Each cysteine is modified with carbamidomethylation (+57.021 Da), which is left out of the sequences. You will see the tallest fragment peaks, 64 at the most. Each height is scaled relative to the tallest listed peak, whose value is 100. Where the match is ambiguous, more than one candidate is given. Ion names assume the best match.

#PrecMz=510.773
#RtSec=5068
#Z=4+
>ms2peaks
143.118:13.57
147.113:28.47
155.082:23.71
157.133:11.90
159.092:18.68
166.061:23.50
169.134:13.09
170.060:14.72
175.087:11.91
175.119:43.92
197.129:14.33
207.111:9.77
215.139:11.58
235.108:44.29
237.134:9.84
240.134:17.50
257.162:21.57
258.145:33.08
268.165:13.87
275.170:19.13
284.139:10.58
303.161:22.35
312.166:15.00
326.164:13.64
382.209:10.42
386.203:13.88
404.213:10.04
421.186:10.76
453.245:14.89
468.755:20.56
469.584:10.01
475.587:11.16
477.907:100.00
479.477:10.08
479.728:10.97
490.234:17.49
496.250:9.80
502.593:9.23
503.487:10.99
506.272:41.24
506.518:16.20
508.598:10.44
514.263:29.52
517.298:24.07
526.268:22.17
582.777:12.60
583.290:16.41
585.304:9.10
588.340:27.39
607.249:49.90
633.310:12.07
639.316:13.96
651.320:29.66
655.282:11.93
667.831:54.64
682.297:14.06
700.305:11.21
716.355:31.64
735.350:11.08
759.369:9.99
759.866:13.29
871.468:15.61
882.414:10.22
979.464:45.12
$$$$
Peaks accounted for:
  147.113 y1 +K
  275.170 y2 +Q
  404.213 y3 +E
  517.298 y4 +L
  588.340 y5 +A
  871.468 y7 +PW
  514.263 b4
  651.320 b5 +H
  326.164 b5(2+)
  585.304 b9(2+)
  508.598 b12(3+) +PWA
  257.162 y2-H2O
  258.145 y2-NH3
  386.203 y3-H2O
  382.209 b3-NH3
  496.250 b4-H2O
  633.310 b5-H2O
  215.139 a2
  506.272 precursor-H2O(4+)
  506.518 precursor-NH3(4+)
  159.092 immonium W
Call: ELRDHFKDKPWALEQK, confident, 99%
Calculated monoisotopic mass: 2039.0589 Da
Intensity explained: 32%
Protein: Uncharacterized protein (LtaPh_3658400, A0A640L1K6)
Protein's organism: Leishmania tarentolae
Residues whose order the peaks leave open: E1-D4, F6-K9, P10-W11
Further peaks fit a co-eluting peptide: VPGINAPFKGEMDR, charge 3, m/z 510.93; its peaks: y1 175.119, b2 197.129, y3 421.186, y5 607.249, y6 735.350, y7 882.414, y8 979.464

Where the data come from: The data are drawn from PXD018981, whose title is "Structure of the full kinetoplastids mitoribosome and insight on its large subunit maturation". Species in the dataset: Leishmania tarentolae and Trypanosoma cruzi cruzi. Proteins were subjected to digestion with trypsin. Instrument = Q Exactive; fragmentation = HCD.